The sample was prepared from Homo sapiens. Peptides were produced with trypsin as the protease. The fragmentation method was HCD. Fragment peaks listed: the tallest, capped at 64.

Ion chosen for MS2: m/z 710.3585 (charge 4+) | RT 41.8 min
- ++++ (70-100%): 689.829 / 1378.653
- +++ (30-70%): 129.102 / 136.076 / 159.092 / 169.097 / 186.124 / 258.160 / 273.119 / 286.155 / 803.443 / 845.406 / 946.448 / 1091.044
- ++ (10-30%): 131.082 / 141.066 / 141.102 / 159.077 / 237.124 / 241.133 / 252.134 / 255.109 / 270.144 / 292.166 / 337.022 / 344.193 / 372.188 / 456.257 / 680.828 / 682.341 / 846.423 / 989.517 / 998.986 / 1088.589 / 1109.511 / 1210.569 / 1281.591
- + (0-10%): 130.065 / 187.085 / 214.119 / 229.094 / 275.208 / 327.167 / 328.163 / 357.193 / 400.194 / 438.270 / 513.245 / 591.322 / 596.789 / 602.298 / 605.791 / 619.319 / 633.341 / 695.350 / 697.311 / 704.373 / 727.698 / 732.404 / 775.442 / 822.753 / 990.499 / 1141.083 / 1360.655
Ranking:
* GTNVWVALYKNNVPATYTYDEYKK isolated at M+1 (good)
PTMs: none
Elemental formula: C132H193N31O39
Share of listed intensity explained: 80%
Cleavages seen: 14 of 23
From protein: Collagen alpha-2(VIII) chain (COL8A2, P25067)
Organism: Homo sapiens
Order not fixed by the main ion series: G1-T2, W5-V6, A7-L8, Y9-V13, D20-E21
Fragment matches: y1-H2O (129.102), a2 (131.082), imm(Y) (136.076), b2-H2O (141.066), int PA-CO (141.102), b2 (159.077), imm(W) (159.092), int PA (169.097), int NV-CO (186.124), int NV (214.119), int NN (229.094), int PAT-H2O (252.134), b3-H2O (255.109), int VW-CO (258.160), int PAT (270.144), b3 (273.119), y2 (275.208), int VW (286.155), int YK (292.166), int NNV (328.163), a4 (344.193), int WVA (357.193), b4 (372.188), y3 (438.270), int VWVA (456.257), y9-H2O++ (596.789), y9++ (605.791), y11-H2O++ (680.828), y5 (682.341), y11++ (689.829), y18+++ (727.698), y20+++ (822.753), y6 (845.406), y7 (946.448), y16++ (998.986), y18++ (1091.044), y8 (1109.511), y9 (1210.569), y10 (1281.591), y11-H2O (1360.655), y11 (1378.653)